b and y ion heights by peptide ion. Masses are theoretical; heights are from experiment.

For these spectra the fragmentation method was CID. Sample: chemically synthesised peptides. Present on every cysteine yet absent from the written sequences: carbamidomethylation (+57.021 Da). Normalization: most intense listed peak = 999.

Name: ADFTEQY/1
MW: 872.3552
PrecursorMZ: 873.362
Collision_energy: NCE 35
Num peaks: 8
310.140 90 y2
334.140 10 b3
435.187 70 b4
439.182 40 y3
540.230 50 y4
564.230 350 b5
687.298 90 y5
692.289 999 b6

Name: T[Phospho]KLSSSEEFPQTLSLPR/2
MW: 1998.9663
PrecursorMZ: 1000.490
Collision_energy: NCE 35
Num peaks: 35
310.116 10 b2
385.256 10 y3
472.288 110 y4
510.232 10 b4
529.803 10 y9(2+)
545.229 20 b9(2+)
585.372 50 y5
593.755 20 b10(2+)
594.325 10 y10(2+)
597.264 10 b5
657.784 20 b11(2+)
658.846 40 y11(2+)
684.296 30 b6
686.420 50 y6
708.308 20 b12(2+)
764.850 10 b13(2+)
789.394 20 y14(2+)
813.339 40 b7
814.478 30 y7
845.936 60 y15(2+)
864.908 20 b15(2+)
909.983 140 y16(2+)
911.531 280 y8
913.435 20 b16(2+)
942.382 999 b8
1058.599 90 y9
1089.450 60 b9
1187.642 50 y10
1316.684 40 y11
1403.717 40 y12
1490.749 30 y13
1528.693 10 b13
1577.781 70 y14
1690.865 40 y15
1728.809 20 b15

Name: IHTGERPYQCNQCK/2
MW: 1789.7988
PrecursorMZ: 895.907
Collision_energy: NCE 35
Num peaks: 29
251.150 80 b2
307.143 230 y2
352.198 90 b3
409.219 10 b4
538.262 150 b5
549.245 130 y4
678.809 90 b11(2+)
691.801 130 y10(2+)
694.363 589 b6
709.276 360 y5
720.311 100 y11(2+)
742.839 400 b12(2+)
770.835 999 y12(2+)
791.416 150 b7
822.854 839 b13(2+)
837.334 130 y6
839.365 529 y13(2+)
954.479 330 b8
1000.398 30 y7
1082.538 609 b9
1097.450 659 y8
1242.568 110 b10
1253.551 350 y9
1356.611 340 b11
1382.594 30 y10
1439.615 250 y11
1484.670 420 b12
1540.663 410 y12
1677.722 20 y13

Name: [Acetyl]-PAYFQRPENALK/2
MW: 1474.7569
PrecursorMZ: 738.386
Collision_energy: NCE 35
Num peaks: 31
211.108 190 b2
260.197 120 y2
331.234 120 y3
336.190 20 y6(2+)
374.171 669 b3
403.203 10 b6(2+)
414.240 60 y7(2+)
445.277 310 y4
478.270 50 y8(2+)
516.251 80 b8(2+)
521.239 260 b4
551.804 400 y9(2+)
573.272 160 b9(2+)
574.320 130 y5
608.791 909 b10(2+)
633.336 949 y10(2+)
649.298 190 b5
665.333 410 b11(2+)
668.854 200 y11(2+)
671.372 979 y6
805.399 989 b6
827.473 999 y7
902.452 150 b7
955.532 609 y8
1031.495 679 b8
1102.600 599 y9
1145.537 300 b9
1216.575 769 b10
1265.664 110 y10
1329.659 759 b11
1336.701 180 y11

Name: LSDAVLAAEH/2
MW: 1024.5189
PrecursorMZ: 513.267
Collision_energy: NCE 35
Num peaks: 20
156.077 20 y1
201.123 100 b2
285.119 40 y2
316.150 90 b3
355.695 40 y7(2+)
356.156 300 y3
387.187 200 b4
413.209 10 y8(2+)
427.194 549 y4
456.725 20 y9(2+)
486.256 509 b5
540.278 999 y5
599.340 290 b6
639.346 420 y6
670.377 200 b7
710.383 140 y7
741.414 60 b8
825.410 420 y8
870.457 20 b9
912.442 90 y9